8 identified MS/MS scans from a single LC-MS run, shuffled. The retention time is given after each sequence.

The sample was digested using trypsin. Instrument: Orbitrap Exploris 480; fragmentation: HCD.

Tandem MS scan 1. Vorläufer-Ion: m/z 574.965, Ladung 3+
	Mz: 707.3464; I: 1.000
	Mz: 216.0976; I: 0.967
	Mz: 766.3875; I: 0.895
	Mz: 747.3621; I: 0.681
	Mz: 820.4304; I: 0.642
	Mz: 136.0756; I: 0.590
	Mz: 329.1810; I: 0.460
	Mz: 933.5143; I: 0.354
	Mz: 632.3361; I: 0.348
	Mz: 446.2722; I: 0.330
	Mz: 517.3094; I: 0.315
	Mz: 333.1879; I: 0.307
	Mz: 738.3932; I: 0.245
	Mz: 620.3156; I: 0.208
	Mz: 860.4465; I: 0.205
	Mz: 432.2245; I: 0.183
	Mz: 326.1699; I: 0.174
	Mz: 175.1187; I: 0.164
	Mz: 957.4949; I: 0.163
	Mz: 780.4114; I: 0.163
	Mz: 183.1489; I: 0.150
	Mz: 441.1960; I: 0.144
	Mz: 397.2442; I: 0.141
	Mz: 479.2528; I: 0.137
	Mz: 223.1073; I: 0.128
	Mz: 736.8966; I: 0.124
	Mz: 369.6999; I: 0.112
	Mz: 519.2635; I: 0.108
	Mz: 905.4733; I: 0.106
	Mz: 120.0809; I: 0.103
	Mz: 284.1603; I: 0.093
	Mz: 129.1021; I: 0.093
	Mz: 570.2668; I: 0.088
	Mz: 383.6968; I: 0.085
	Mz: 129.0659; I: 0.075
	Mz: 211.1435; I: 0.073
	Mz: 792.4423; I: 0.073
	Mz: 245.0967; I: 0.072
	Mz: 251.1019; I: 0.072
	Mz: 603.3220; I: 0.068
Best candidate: YSYRPVPLDDALSAR
Assignment confidence: very strong, 99%
Ions assigned: 136.08 = imm Y, 175.12 = y1, 183.15 = int. PL-CO, 211.14 = int. PL, 223.11 = a2, 251.10 = b2, 326.17 = int. PLD, 333.19 = y3, 383.70 = b6^2+, 432.22 = b7^2+, 441.20 = int. PLDD, 446.27 = y4, 479.25 = y9^2+, 517.31 = y5, 570.27 = b4, 632.34 = y6, 736.90 = y13^2+, 738.39 = a6, 747.36 = y7, 766.39 = b6, 780.41 = y14^2+, 860.45 = y8, 957.49 = y9
Probable second peptide in the scan: TNLLSTGWTR [z=2] - 216.10 = b2, 329.18 = b3, 519.26 = y4, 620.32 = y5, 707.35 = y6, 820.43 = y7, 933.51 = y8
RT: 78.9 min

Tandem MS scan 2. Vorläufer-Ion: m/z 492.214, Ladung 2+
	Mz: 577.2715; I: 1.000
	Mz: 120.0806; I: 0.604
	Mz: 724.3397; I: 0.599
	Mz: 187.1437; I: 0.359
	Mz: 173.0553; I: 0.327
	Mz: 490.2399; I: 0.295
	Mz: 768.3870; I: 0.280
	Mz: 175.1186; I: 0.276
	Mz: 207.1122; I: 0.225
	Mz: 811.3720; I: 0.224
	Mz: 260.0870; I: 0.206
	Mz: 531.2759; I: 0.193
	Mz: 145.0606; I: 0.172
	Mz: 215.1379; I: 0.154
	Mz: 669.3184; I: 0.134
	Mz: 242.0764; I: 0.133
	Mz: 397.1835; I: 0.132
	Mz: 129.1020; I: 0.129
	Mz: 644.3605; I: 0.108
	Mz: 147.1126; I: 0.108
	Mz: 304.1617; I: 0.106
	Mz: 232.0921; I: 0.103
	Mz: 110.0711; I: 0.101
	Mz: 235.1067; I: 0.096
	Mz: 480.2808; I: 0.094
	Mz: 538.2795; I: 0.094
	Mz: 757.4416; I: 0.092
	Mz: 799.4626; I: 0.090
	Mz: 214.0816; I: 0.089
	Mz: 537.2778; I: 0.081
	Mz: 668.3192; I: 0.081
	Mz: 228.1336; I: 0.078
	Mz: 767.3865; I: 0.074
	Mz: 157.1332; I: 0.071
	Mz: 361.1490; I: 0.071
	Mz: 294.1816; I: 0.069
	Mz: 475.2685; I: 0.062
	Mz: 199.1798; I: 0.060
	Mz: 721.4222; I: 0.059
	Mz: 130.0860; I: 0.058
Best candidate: DGSFSWER
Assignment confidence: very strong, 99%
Ions assigned: 120.08 = imm F, 145.06 = a2, 173.06 = b2, 175.12 = y1, 207.11 = int. SF-CO, 232.09 = a3, 235.11 = int. SF, 242.08 = b3-H2O, 260.09 = b3, 304.16 = y2, 397.18 = y6-H2O^2+, 490.24 = y3, 577.27 = y4, 724.34 = y5, 811.37 = y6
RT: 70.1 min

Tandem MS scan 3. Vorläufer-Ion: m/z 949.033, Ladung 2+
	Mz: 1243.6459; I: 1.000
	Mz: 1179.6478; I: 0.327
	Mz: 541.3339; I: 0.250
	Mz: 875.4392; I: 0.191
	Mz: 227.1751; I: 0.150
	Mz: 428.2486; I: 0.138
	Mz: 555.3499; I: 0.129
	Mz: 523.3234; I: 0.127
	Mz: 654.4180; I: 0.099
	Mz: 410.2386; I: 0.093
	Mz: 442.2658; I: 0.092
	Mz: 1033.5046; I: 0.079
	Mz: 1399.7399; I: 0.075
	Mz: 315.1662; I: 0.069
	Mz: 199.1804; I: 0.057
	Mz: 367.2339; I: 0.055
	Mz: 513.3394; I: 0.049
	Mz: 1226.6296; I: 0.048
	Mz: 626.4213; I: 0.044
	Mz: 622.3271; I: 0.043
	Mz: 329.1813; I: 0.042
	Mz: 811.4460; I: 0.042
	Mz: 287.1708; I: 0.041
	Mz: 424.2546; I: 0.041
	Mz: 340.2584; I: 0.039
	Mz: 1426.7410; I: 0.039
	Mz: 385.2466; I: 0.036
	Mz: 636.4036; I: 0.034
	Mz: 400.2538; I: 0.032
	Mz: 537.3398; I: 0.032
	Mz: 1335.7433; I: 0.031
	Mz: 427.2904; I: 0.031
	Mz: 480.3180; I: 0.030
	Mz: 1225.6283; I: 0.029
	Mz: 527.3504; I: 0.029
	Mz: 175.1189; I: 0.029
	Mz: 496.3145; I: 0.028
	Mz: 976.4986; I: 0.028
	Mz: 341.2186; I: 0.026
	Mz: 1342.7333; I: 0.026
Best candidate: IIISAGVPLGTPGATNM(+15.99)IR
Assignment confidence: very strong, 99%
Ions assigned: 175.12 = y1, 199.18 = a2, 227.18 = b2, 315.17 = int. SAGV, 329.18 = int. ISAG, 340.26 = b3, 367.23 = int. GVPL, 385.25 = int. IISA, 427.29 = b4, 480.32 = b5-H2O, 537.34 = b6-H2O, 555.35 = b6, 622.33 = y12^2+, 626.42 = a7, 636.40 = b7-H2O, 654.42 = b7, 811.45 = y8-CH4SO, 875.44 = y8, 1033.50 = y10, 1179.65 = y12-CH4SO, 1225.63 = y12-H2O, 1226.63 = y12-NH3, 1243.65 = y12, 1335.74 = y14-CH4SO, 1399.74 = y14
RT: 101.8 min

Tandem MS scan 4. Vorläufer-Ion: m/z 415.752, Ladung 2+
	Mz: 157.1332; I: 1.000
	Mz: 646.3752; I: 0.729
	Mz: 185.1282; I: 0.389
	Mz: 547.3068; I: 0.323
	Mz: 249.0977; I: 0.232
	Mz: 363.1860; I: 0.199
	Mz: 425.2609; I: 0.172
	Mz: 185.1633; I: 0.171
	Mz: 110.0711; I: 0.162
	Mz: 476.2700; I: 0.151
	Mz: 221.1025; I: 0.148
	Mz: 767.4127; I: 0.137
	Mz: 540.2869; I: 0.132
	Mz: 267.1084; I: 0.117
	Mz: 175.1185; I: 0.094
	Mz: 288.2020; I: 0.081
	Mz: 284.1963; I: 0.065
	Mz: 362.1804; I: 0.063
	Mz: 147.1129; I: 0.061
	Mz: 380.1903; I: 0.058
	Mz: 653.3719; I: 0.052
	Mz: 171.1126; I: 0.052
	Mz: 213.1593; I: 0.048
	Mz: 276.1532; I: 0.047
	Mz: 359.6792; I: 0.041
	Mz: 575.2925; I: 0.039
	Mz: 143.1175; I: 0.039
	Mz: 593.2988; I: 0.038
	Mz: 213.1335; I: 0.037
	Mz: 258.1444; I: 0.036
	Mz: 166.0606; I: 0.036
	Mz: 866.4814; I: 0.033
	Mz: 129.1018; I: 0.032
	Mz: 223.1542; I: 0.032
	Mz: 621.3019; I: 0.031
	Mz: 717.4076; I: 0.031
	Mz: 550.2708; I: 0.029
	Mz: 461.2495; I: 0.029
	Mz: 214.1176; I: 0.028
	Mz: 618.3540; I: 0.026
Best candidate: AIVAISEK
Assignment confidence: very strong, 98%
Ions assigned: 129.10 = y1-H2O, 143.12 = int. VA-CO, 147.11 = y1, 157.13 = a2, 171.11 = int. VA, 185.13 = b2, 185.16 = int. IV-CO, 213.16 = int. IV, 258.14 = y2-H2O, 276.15 = y2, 284.20 = b3, 363.19 = y3, 476.27 = y4, 547.31 = y5, 646.38 = y6
Probable second peptide in the scan: EHIVNLDHLR [z=3] - 175.12 = y1, 267.11 = b2, 288.20 = y2, 380.19 = b3, 425.26 = y3, 540.29 = y4, 593.30 = b5, 653.37 = y5, 767.41 = y6, 866.48 = y7
RT: 52.1 min

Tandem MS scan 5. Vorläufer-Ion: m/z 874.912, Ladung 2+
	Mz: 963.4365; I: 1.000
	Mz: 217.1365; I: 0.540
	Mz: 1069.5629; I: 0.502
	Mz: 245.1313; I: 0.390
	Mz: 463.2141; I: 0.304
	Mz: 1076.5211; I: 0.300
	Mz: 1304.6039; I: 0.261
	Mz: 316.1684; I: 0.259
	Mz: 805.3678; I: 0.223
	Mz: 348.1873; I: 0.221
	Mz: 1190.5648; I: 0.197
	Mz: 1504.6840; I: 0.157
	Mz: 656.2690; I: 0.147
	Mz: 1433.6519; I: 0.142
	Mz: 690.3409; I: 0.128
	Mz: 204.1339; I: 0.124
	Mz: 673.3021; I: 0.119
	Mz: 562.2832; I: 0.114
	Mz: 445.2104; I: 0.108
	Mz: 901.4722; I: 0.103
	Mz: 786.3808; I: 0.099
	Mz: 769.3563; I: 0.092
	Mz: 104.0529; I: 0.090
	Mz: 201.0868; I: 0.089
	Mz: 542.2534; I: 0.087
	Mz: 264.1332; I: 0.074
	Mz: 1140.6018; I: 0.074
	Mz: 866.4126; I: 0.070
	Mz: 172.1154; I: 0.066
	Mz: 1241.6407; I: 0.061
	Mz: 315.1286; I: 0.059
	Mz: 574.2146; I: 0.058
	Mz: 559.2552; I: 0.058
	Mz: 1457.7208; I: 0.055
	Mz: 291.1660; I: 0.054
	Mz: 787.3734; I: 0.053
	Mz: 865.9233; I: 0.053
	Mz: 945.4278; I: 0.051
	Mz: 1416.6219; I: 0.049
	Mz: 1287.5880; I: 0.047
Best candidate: MLAENNLSADQVDGSGK
Assignment confidence: very strong, 99%
Ions assigned: 104.05 = imm M, 201.09 = int. AE, 204.13 = y2, 217.14 = a2, 245.13 = b2, 291.17 = y3, 315.13 = int. AEN, 316.17 = b3, 348.19 = y4, 445.21 = b4, 463.21 = y5, 559.26 = b5, 562.28 = y6, 656.27 = b6-NH3, 673.30 = b6, 690.34 = y7, 769.36 = b7-NH3, 786.38 = b7, 805.37 = y8, 945.43 = y10-H2O, 963.44 = y10, 1076.52 = y11, 1190.56 = y12, 1287.59 = y13-NH3, 1304.60 = y13, 1416.62 = y14-NH3, 1433.65 = y14, 1504.68 = y15
Probable second peptide in the scan: QYSETAPAPITADASAR [z=2] - 901.47 = y9, 1069.56 = y11, 1140.60 = y12, 1241.64 = y13, 1457.72 = y15
RT: 64.8 min

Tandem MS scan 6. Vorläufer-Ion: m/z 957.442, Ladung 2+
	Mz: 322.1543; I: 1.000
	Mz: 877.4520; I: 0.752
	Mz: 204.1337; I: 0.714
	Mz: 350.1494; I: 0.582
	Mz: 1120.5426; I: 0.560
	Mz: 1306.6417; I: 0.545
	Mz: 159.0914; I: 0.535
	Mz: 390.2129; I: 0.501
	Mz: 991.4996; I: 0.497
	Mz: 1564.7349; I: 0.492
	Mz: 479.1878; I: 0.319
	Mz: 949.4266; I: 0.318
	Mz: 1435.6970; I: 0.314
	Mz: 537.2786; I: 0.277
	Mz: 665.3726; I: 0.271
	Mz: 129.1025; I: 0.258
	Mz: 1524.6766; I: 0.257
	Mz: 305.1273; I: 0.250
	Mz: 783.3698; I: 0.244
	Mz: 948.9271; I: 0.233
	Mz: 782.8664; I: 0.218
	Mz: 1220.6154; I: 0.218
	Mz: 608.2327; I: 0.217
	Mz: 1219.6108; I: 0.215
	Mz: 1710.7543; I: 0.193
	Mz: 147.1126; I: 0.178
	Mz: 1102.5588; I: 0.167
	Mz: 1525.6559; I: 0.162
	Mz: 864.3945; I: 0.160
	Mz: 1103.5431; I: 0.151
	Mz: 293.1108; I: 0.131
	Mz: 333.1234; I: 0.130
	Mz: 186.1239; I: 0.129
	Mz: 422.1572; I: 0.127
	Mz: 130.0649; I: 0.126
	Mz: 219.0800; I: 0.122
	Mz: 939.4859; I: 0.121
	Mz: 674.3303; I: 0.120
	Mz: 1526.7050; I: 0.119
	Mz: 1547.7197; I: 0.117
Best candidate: WYEESVENPDKFWGK
Assignment confidence: very strong, 99%
Ions assigned: 129.10 = y1-H2O, 147.11 = y1, 159.09 = imm W, 186.12 = y2-H2O, 204.13 = y2, 293.11 = int. YE, 322.15 = a2, 350.15 = b2, 390.21 = y3, 422.16 = int. YEE, 479.19 = b3, 537.28 = y4, 608.23 = b4, 665.37 = y5, 674.33 = int. PDKFW, 782.87 = y13^2+, 783.37 = y13^2+ iso1, 864.39 = y14^2+, 877.45 = y7, 948.93 = p-NH3^2+, 949.43 = p-NH3^2+ iso1, 991.50 = y8, 1120.54 = y9, 1219.61 = y10, 1220.62 = y10 iso1, 1306.64 = y11, 1435.70 = y12, 1524.68 = b12, 1547.72 = y13-NH3, 1564.73 = y13, 1710.75 = b13
RT: 87.4 min

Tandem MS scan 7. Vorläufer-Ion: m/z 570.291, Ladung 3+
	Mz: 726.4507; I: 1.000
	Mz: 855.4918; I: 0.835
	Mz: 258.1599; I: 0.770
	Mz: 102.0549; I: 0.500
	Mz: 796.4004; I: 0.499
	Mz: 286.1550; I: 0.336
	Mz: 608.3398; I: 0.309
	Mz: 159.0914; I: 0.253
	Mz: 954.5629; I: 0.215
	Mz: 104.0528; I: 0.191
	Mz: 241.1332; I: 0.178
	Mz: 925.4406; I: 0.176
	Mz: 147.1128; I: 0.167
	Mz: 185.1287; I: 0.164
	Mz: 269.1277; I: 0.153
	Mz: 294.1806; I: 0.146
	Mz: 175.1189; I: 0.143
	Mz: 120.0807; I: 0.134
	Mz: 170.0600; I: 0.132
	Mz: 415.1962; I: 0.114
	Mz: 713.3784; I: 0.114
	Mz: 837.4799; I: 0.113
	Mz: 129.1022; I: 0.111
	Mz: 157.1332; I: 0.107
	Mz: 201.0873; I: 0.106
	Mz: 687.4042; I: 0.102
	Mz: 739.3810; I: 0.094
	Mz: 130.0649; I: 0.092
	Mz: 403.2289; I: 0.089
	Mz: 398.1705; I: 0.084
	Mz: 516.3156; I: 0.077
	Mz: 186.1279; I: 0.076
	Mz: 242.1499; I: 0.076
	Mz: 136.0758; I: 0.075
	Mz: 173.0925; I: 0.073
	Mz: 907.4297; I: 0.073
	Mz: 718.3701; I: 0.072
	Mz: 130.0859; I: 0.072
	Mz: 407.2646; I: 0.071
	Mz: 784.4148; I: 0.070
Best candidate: IALQGTEAEGMSNLFK
Assignment confidence: very strong, 99%
Ions assigned: 102.05 = imm E, 104.05 = imm M, 120.08 = imm F, 129.10 = y1-H2O, 130.09 = y1-NH3, 147.11 = y1, 157.13 = a2, 185.13 = b2, 294.18 = y2, 407.26 = y3, 608.34 = y5, 713.38 = b7, 739.38 = y6, 784.41 = b8, 796.40 = y7, 907.43 = y8-H2O, 925.44 = y8
Probable second peptide in the scan: WVEPLLIDR [z=2] - 175.12 = y1, 286.16 = b2, 403.23 = y3, 415.20 = b3, 516.32 = y4, 726.45 = y6, 855.49 = y7, 954.56 = y8
RT: 100.5 min

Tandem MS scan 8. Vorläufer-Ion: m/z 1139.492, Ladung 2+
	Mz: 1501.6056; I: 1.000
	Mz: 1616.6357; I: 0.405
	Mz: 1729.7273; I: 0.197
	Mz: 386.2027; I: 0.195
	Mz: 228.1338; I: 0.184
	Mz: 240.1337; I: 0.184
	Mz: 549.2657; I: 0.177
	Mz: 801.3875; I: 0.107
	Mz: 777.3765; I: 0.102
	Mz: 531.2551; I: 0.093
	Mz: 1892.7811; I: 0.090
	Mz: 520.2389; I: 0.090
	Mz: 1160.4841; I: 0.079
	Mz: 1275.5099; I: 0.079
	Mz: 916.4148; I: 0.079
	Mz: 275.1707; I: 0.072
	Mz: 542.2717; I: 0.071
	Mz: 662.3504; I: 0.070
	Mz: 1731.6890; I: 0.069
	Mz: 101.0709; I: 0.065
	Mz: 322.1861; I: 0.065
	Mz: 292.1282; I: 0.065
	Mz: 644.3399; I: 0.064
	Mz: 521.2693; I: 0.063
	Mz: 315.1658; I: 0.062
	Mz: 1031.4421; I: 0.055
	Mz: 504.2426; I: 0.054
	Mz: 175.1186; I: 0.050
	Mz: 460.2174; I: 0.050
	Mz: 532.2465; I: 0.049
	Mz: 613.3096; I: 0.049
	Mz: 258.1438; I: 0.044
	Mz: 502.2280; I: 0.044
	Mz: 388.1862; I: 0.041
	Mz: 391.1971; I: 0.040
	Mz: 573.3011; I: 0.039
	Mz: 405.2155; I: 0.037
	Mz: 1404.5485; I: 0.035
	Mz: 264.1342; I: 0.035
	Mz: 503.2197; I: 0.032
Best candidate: ASVQYLDPEDEDDSTAGYFR
Assignment confidence: very strong, 99%
Ions assigned: 101.07 = imm Q, 175.12 = y1, 228.13 = int. VQ, 240.13 = b3-H2O, 258.14 = b3, 264.13 = int. QY-CO, 292.13 = int. QY, 315.17 = int. SVQ, 322.19 = y2, 386.20 = b4, 391.20 = int. VQY, 405.22 = int. QYL, 520.24 = int. QYLD, 521.27 = a5, 531.26 = b5-H2O, 542.27 = y4, 549.27 = b5, 613.31 = y5, 644.34 = b6-H2O, 662.35 = b6, 777.38 = b7, 801.39 = y7, 916.41 = y8, 1031.44 = y9, 1160.48 = y10, 1275.51 = y11, 1404.55 = y12, 1501.61 = y13, 1616.64 = y14, 1729.73 = y15, 1892.78 = y16
RT: 99.3 min